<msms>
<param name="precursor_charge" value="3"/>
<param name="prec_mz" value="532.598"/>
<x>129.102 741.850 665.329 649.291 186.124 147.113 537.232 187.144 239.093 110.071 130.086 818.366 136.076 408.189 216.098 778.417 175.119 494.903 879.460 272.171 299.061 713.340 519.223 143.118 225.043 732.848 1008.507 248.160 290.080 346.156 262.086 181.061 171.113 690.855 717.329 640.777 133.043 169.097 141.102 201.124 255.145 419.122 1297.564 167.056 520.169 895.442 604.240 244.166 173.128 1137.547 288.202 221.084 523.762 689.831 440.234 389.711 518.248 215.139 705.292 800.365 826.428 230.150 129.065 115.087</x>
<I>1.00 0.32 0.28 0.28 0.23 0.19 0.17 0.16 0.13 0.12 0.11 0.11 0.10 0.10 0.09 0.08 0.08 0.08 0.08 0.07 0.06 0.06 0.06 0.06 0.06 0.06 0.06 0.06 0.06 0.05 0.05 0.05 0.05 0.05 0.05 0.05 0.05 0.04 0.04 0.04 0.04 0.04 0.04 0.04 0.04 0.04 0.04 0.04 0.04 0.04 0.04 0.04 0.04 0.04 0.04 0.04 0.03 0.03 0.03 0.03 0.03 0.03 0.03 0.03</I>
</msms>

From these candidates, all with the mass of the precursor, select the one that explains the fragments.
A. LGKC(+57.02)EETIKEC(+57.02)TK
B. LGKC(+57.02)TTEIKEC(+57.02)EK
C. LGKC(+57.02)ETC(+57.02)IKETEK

Candidate A.

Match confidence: 99%
Explained peaks:
y1-H2O: 129.102
y1-NH3: 130.086
imm. C(cam): 133.043
b3-H2O++: 141.102
a2: 143.118
y1: 147.113
b2: 171.113
int. GK: 186.124
int. TI-CO: 187.144
int. TI: 215.139
y2-H2O: 230.150
y2: 248.160
int. C(+57.02)T: 262.086
int. C(+57.02)E: 290.080
int. GKC(+57.02): 346.156
y6++: 389.711
y3: 408.189
int. C(+57.02)EE: 419.122
y7++: 440.234
y12+++: 494.903
y4-H2O: 519.223
int. C(+57.02)EET: 520.169
y4: 537.232
y10-NH3++: 640.777
y10++: 649.291
y5: 665.329
y11++: 713.340
b6: 717.329
y12-H2O++: 732.848
y12++: 741.850
y6: 778.417
b7-H2O: 800.365
b7: 818.366
y7: 879.460
y8: 1008.507
y9: 1137.547
y10: 1297.564